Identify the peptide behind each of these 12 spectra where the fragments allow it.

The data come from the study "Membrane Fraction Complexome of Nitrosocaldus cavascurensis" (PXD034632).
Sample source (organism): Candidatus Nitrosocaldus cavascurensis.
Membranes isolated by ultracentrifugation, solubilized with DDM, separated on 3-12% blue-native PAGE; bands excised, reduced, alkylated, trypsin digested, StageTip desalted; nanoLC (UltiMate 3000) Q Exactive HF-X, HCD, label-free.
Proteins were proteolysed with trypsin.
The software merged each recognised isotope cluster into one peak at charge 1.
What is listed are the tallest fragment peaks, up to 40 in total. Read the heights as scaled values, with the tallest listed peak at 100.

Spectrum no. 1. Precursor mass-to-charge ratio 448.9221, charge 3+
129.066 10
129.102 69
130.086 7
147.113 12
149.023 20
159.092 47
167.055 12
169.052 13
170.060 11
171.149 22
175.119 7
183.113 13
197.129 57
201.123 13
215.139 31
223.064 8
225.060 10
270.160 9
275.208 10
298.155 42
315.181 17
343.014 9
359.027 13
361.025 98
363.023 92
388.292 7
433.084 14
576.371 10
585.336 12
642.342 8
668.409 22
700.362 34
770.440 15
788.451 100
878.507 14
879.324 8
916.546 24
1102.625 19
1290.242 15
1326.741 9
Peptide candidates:
1) EIWKPDSTIKK (confident)
Molecular formula: C62H101N15O18
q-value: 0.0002
From protein: ABC-type phosphate transport system, periplasmic component (sphX, A0A2K5ATA2)
Fragment ions:
147.113 → y_1
275.208 → y_2
388.292 → y_3
576.371 → y_5
788.451 → y_7
916.546 → y_8
1102.625 → y_9
129.102 → y_1-H2O
130.086 → y_1-NH3
770.440 → y_7-H2O
215.139 → a_2
642.342 → internal PDSTIK
159.092 → Imm-W

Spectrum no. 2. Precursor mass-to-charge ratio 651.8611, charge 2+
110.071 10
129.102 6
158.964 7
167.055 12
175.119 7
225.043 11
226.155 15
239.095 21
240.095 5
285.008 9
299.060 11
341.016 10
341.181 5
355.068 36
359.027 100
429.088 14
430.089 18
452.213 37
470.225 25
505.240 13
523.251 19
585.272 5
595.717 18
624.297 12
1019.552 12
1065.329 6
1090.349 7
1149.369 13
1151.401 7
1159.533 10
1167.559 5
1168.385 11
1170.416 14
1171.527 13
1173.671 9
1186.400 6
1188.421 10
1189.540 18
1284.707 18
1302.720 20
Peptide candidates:
1) EPTPRPVIEHK (possible)
Fragment ions:
1173.671 → y_10
1019.552 → b_9
129.102 → y_1-H2O
1302.720 → precursor
110.071 → Imm-H

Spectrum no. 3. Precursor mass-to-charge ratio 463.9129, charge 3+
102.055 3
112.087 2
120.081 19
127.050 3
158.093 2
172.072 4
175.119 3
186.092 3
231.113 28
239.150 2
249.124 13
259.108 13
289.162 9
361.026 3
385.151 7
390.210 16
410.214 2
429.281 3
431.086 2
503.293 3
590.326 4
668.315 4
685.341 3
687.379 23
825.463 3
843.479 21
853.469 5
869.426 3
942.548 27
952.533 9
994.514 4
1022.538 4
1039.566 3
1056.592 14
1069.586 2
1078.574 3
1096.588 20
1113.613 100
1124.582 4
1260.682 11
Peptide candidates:
1) EFGNVRPSLTGGR (confident)
Molecular formula: C59H96N20O19
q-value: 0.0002
From protein: Small heat shock protein HSP20 (NCAV_0041, A0A2K5ANM0)
Fragment ions:
175.119 → y_1
289.162 → y_3
390.210 → y_4
503.293 → y_5
590.326 → y_6
687.379 → y_7
843.479 → y_8
942.548 → y_9
1056.592 → y_10
1113.613 → y_11
1260.682 → y_12
158.093 → y_1-NH3
825.463 → y_8-H2O
1039.566 → y_10-NH3
1096.588 → y_11-NH3
259.108 → b_2-H2O
685.341 → b_6-H2O
869.426 → b_8-H2O
102.055 → a_1
249.124 → a_2
172.072 → internal GN
112.087 → Imm-R-NH3
120.081 → Imm-F

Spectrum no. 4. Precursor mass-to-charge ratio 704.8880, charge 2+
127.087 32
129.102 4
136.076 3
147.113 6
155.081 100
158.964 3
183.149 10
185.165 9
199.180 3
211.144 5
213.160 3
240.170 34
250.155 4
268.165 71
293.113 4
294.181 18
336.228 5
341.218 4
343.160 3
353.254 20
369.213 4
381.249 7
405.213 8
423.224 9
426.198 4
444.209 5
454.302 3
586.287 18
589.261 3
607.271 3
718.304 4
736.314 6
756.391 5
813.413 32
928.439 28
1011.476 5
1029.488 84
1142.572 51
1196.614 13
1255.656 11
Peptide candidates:
1) IVSDTYIIESIR (possible)
Fragment ions:
1196.614 → y_10
213.160 → b_2
185.165 → a_2
136.076 → Imm-Y

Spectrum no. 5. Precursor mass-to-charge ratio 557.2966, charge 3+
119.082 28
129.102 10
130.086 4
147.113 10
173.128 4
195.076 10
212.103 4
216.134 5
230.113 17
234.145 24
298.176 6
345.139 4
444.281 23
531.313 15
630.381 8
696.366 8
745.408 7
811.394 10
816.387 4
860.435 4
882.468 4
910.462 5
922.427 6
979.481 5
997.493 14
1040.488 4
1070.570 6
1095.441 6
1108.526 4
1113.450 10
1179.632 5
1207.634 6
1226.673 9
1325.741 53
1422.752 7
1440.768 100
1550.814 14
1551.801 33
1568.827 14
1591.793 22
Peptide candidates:
1) TQDVRPLDDVSPLSK (confident)
Molecular formula: C71H120N20O26
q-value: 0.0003
From protein: Site-2 protease family protein (NCAV_0296, A0A2K5APD4)
Fragment ions:
147.113 → y_1
234.145 → y_2
444.281 → y_4
531.313 → y_5
630.381 → y_6
745.408 → y_7
860.435 → y_8
1070.570 → y_10
1226.673 → y_11
1325.741 → y_12
1440.768 → y_13
1568.827 → y_14
230.113 → b_2
345.139 → b_3
129.102 → y_1-H2O
130.086 → y_1-NH3
216.134 → y_2-H2O
1422.752 → y_13-H2O
1550.814 → y_14-H2O
1551.801 → y_14-NH3
212.103 → b_2-H2O
298.176 → internal SPL

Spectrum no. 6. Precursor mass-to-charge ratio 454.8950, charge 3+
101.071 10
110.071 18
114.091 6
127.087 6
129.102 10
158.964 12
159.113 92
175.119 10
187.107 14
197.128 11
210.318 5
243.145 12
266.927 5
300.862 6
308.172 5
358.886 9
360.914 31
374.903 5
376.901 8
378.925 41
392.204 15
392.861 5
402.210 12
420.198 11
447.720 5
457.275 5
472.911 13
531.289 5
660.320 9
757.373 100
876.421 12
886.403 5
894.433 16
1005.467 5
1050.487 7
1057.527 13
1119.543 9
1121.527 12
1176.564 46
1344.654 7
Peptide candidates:
1) QIADM[Oxidation]EKEQVR (probable)
Molecular formula: C55H95N17O21S
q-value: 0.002
From protein: Putative phage shock protein A (NCAV_1265, A0A2K5AS16)
Fragment ions:
175.119 → y_1
531.289 → y_4
1050.487 → y_8
1121.527 → y_9
1057.527 → y_9-CH4SO
101.071 → a_1

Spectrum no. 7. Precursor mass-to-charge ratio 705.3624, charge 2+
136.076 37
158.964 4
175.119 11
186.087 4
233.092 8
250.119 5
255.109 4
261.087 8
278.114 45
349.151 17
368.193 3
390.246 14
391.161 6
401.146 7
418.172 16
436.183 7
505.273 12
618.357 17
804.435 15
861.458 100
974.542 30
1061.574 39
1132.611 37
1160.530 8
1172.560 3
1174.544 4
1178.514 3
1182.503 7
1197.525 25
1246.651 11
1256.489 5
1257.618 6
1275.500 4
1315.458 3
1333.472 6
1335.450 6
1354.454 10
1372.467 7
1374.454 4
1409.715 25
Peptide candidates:
1) YNASIGWIDSKR (confident)
Molecular formula: C63H96N18O19
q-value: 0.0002
From protein: Peptide/opine/nickel ABC uptake transporter, substrate-binding protein (NCAV_0776, A0A2K5AQR5)
Fragment ions:
175.119 → y_1
390.246 → y_3
505.273 → y_4
618.357 → y_5
804.435 → y_6
861.458 → y_7
974.542 → y_8
1061.574 → y_9
1132.611 → y_10
1246.651 → y_11
278.114 → b_2
349.151 → b_3
436.183 → b_4
261.087 → b_2-NH3
418.172 → b_4-H2O
250.119 → a_2
1409.715 → precursor
186.087 → internal NA
136.076 → Imm-Y

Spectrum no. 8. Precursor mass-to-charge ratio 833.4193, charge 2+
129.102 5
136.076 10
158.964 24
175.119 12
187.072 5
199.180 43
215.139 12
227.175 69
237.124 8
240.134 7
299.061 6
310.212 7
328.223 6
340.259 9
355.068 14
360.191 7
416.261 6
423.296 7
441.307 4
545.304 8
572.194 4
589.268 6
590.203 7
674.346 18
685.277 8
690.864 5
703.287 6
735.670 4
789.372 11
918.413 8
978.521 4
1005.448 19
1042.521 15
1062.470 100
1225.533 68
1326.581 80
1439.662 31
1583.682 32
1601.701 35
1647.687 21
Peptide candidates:
1) ILITYGSEDEEQIR (confident)
Molecular formula: C72H116N18O27
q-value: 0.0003
From protein: Protein-disulfide isomerase (NCAV_1309, A0A2K5AS67)
Fragment ions:
175.119 → y_1
416.261 → y_3
545.304 → y_4
674.346 → y_5
789.372 → y_6
918.413 → y_7
1005.448 → y_8
1062.470 → y_9
1225.533 → y_10
1326.581 → y_11
1439.662 → y_12
227.175 → b_2
340.259 → b_3
441.307 → b_4
423.296 → b_4-H2O
199.180 → a_2
215.139 → internal IT
310.212 → internal LIT-H2O
328.223 → internal LIT
136.076 → Imm-Y

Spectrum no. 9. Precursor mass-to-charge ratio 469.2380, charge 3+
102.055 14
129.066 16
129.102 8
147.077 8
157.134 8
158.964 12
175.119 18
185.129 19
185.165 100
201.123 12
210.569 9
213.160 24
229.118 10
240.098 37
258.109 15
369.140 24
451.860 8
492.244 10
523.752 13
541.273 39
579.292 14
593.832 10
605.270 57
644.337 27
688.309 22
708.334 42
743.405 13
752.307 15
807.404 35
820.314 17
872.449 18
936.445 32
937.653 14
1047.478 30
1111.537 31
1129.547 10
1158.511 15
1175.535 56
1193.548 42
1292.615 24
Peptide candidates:
1) LVEQEVEEM[Oxidation]KR (confident)
Molecular formula: C58H100N16O22S
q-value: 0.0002
From protein: Uncharacterized protein (NCAV_0976, A0A2K5AR74)
Fragment ions:
175.119 → y_1
579.292 → y_4
708.334 → y_5
807.404 → y_6
936.445 → y_7
1193.548 → y_9
1292.615 → y_10
213.160 → b_2
644.337 → y_5-CH4SO
743.405 → y_6-CH4SO
872.449 → y_7-CH4SO
1047.478 → y_8-NH3
523.752 → y_8-H2O++
1129.547 → y_9-CH4SO
1175.535 → y_9-H2O
185.165 → a_2
201.123 → internal VE-CO
229.118 → internal VE
240.098 → internal EQ-H2O
258.109 → internal EQ
102.055 → Imm-E

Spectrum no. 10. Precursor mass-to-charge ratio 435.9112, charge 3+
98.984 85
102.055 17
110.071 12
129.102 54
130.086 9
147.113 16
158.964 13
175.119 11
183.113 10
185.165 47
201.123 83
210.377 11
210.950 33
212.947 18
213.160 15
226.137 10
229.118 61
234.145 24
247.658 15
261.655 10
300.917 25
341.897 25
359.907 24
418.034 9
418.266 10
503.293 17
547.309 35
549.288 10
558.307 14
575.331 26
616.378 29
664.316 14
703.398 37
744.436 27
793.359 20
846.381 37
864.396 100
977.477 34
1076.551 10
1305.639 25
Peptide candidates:
1) KKGM[Oxidation]AAGVEALSK (confident)
Molecular formula: C55H100N16O18S
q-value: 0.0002
From protein: A-type ATP synthase subunit D (atpD, A0A2K5ANP9)
Fragment ions:
147.113 → y_1
234.145 → y_2
418.266 → y_4
547.309 → y_5
703.398 → y_7
129.102 → b_2++
130.086 → y_1-NH3
201.123 → y_4-NH3++
102.055 → Imm-E

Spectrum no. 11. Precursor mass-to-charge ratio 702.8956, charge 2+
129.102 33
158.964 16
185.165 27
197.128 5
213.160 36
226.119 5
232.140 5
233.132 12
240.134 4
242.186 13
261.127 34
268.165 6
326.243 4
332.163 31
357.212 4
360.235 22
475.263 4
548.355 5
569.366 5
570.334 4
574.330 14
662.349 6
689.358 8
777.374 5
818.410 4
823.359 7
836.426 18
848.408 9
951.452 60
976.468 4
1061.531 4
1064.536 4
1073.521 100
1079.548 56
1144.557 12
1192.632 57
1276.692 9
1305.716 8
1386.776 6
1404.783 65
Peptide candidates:
1) VIIKDFDVDGRK (confident)
Molecular formula: C63H105N17O19
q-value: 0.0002
From protein: Fe-S oxidoreductase (NCAV_0726, A0A2K5AQL7)
Fragment ions:
360.235 → y_3
475.263 → y_4
574.330 → y_5
689.358 → y_6
836.426 → y_7
951.452 → y_8
1079.548 → y_9
1192.632 → y_10
1305.716 → y_11
213.160 → b_2
326.243 → b_3
569.366 → b_5
129.102 → y_1-H2O
818.410 → y_7-H2O
1061.531 → y_9-H2O
185.165 → a_2
1404.783 → precursor
242.186 → internal IK
357.212 → internal IKD

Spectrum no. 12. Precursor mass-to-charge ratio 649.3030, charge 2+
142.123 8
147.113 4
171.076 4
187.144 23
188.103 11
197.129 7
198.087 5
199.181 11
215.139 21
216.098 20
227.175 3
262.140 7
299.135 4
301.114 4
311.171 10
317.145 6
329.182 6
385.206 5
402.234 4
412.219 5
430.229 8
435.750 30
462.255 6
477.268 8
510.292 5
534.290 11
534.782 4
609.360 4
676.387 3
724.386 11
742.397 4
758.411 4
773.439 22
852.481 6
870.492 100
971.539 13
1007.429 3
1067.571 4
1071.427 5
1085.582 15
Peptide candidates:
1) IIEEEFGAM[Oxidation]DK (probable)
Molecular formula: C56H88N12O21S
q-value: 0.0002
From protein: ABC-1 domain-containing protein (NCAV_0011, A0A2K5ANJ2)
Fragment ions:
147.113 → y_1
262.140 → y_2
1071.427 → y_9
227.175 → b_2
1007.429 → y_9-CH4SO
199.181 → a_2